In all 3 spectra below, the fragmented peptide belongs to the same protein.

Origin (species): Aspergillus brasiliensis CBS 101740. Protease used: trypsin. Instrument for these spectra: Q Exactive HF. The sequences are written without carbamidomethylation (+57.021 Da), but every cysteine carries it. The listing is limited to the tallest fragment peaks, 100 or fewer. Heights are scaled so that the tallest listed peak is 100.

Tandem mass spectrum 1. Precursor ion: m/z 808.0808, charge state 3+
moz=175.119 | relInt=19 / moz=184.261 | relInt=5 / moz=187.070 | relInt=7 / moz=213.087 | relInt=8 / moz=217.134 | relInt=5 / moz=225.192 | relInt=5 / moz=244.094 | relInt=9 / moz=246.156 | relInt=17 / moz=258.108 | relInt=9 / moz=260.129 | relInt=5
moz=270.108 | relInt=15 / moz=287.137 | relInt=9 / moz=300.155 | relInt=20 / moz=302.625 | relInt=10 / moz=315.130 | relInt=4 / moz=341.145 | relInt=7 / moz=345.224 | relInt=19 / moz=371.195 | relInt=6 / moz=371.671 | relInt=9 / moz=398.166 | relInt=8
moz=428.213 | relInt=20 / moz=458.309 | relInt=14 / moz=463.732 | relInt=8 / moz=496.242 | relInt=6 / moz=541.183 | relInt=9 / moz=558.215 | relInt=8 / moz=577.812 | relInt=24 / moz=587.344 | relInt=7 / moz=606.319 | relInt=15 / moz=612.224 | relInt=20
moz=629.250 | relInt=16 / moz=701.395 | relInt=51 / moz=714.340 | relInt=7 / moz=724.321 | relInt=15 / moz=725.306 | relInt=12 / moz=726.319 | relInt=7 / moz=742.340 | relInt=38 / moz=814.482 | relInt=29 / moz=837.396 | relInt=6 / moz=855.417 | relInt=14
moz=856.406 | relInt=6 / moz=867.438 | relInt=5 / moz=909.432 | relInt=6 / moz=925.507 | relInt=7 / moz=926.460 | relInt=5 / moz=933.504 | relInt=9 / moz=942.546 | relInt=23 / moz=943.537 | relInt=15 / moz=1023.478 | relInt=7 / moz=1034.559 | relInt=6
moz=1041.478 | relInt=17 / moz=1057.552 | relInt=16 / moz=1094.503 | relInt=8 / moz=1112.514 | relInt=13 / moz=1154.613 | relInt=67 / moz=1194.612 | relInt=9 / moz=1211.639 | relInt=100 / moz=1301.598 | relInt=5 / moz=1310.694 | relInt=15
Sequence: QGDAGEALLADAVGPDQINEIVAR (confidence 99%)
Ions assigned: y1 = 175.119, internal-DA = 187.070, internal-PD = 213.087, internal-DQ = 244.094, y2 = 246.156, internal-AGE = 258.108, internal-GPD = 270.108, internal-LAD = 300.155, internal-PDQ = 341.145, y3 = 345.224, internal-GPDQ = 398.166, y4 = 458.309, b6-NH3 = 541.183, b6 = 558.215, y10(2+) = 577.812, y5 = 587.344, y11(2+) = 606.319, b7-NH3 = 612.224, b7 = 629.250, y6 = 701.395, a8 = 714.340, b8-H2O = 724.321, b8-NH3 = 725.306, b8 = 742.340, y7 = 814.482, b9-H2O = 837.396, b9 = 855.417, b10-NH3 = 909.432, y8-NH3 = 925.507, b10 = 926.460, y8 = 942.546, b11-H2O = 1023.478, b11 = 1041.478, y9 = 1057.552, b12-H2O = 1094.503, b12 = 1112.514, y10 = 1154.613, y11-NH3 = 1194.612, y11 = 1211.639, y12 = 1310.694

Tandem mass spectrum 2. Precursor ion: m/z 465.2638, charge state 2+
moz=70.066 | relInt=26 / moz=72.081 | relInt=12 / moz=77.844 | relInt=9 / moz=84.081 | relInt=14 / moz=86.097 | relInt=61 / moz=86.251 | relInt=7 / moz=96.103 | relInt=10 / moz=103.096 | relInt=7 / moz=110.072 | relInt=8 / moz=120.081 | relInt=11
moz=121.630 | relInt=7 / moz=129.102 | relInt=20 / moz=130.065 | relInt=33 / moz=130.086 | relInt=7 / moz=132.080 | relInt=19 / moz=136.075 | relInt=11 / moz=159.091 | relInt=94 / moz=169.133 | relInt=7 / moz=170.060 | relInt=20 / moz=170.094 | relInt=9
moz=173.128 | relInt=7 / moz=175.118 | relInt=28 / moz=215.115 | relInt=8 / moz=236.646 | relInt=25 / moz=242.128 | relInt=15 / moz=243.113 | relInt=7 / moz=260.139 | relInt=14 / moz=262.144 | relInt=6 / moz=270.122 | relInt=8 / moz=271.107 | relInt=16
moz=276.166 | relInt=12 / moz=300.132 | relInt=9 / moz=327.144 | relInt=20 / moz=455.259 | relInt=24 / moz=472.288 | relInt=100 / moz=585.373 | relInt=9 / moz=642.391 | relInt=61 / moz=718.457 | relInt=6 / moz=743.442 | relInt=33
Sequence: WTGIPVTR (confidence 99%)
Ions assigned: P immonium = 70.066, V immonium = 72.081, L/I immonium = 86.097, W immonium = 159.091, y1 = 175.118, y4(2+) = 236.646, a2 = 260.139, b2-H2O = 270.122, y2 = 276.166, b3-H2O = 327.144, y4-NH3 = 455.259, y4 = 472.288, y5 = 585.373, y6 = 642.391, y7 = 743.442

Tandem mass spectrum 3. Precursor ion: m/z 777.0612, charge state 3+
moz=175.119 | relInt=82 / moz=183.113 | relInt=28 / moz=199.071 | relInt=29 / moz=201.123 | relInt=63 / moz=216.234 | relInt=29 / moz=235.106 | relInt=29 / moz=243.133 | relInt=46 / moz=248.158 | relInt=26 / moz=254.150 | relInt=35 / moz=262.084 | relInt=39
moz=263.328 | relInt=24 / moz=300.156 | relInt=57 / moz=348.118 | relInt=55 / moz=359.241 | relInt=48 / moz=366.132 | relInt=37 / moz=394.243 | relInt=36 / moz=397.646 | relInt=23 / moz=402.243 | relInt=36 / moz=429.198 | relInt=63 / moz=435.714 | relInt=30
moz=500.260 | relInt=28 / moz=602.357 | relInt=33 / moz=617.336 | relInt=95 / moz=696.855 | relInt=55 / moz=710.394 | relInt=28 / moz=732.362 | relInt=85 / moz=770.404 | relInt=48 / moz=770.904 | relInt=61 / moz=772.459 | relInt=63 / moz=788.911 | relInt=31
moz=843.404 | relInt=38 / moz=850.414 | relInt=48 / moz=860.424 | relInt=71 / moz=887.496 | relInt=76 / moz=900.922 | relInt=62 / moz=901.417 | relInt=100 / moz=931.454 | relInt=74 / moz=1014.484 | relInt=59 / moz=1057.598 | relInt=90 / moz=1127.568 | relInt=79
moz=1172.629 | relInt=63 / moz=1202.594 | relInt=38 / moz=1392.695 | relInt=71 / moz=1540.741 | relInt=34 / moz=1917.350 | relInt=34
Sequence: DSYVAIDHLILSAAQDSQVQR (confidence 99%)
Ions assigned: y1 = 175.119, b3-H2O = 348.118, b3 = 366.132, y3 = 402.243, y5 = 617.336, y6 = 732.362, y7-NH3 = 843.404, y7 = 860.424, b8 = 901.417, y8 = 931.454, b9 = 1014.484, b10 = 1127.568, y11 = 1202.594
Likely co-fragmented peptide: ADIEVTCFGYDGIDAVKDALR/3 at m/z 776.71, with b3 = 300.156, y3 = 359.241, b4 = 429.198, y5 = 602.357, y8 = 887.496, y10 = 1057.598, y11 = 1172.629

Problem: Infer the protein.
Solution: Clp R domain-containing protein (ASPBRDRAFT_442369, A0A1L9URA5).

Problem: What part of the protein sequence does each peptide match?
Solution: DSYVAIDHLILSAAQDSQVQR (122-142), QGDAGEALLADAVGPDQINEIVAR (553-576), WTGIPVTR (577-584).

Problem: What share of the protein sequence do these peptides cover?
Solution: 53 of 929 residues; coverage 6%.